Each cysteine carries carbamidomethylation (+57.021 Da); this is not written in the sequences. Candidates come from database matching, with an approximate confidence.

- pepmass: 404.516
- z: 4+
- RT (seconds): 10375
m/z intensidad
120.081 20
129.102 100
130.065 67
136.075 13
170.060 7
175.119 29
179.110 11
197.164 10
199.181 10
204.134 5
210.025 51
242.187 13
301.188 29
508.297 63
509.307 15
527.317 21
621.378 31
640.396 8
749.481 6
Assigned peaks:
* 175.119 = y1+
* 242.187 = b2+
* 508.297 = y4+
* 509.307 = b5-H2O+
* 527.317 = b5+
* 621.378 = y5+
* 640.396 = b6+
* 749.481 = y6+
Peptide: KLLGDILLKLPHVR (prob. 99%)
Calculated monoisotopic mass: 1614.0345 Da
Cleavages seen: 7 of 13
Organism: Pseudomonas putida
Neutral mass: 1614.035 Da
Order not shown by the fragments: K1-L2, L3-D5, P11-V13

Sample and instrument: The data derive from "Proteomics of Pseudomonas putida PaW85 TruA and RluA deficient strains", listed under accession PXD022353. The sample analysed here came from Pseudomonas putida KT2440. Sample details: strain: PaW85 (KT2440 isogenic); material: whole cells; genotype: wild type; medium: M9 glucose + casamino acids; time: mid-log phase. The proteins were cleaved with trypsin. Note that the instrument was LTQ Orbitrap XL.